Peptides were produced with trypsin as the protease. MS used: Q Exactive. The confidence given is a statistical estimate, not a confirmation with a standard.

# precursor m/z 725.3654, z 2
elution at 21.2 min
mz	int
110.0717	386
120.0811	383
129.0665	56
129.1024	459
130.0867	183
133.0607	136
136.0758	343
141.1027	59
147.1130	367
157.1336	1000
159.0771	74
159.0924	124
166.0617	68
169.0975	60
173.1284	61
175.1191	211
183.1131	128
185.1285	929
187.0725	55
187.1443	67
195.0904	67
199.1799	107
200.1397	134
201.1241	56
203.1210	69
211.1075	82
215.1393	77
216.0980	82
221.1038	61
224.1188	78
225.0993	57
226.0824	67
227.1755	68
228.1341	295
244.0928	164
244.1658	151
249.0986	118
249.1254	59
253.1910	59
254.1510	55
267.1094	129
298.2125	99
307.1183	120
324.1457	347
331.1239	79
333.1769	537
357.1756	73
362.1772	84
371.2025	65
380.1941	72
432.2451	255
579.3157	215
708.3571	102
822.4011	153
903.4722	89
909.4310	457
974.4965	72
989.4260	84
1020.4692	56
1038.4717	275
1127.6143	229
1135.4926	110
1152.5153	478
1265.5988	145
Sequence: ALLNETNDFVADK
Match probability: 0.99
Modified residues: none; Molecular formula: C63H100N16O23; Calculated mass: 1448.7147 Da; Error: +1.1 ppm; Order taken from the database: A1-L2, T6-D8, A11-D12
Explained peaks: 120.08 = imm(F) | 129.10 = y1-H2O | 130.09 = y1-NH3 | 147.11 = y1 | 157.13 = a2 | 159.08 = int AD-CO | 185.13 = b2 | 187.07 = int AD | 199.18 = int LL-CO | 200.14 = int LN-CO | 216.10 = int TN | 226.08 = int NE-H2O | 227.18 = int LL | 228.13 = int LN | 244.09 = int NE | 298.21 = b3 | 331.12 = int TND | 333.18 = y3 | 357.18 = int LNE | 432.25 = y4 | 579.32 = y5 | 909.43 = y8 | 1020.47 = y9-H2O | 1038.47 = y9 | 1135.49 = y10-NH3 | 1152.52 = y10 | 1265.60 = y11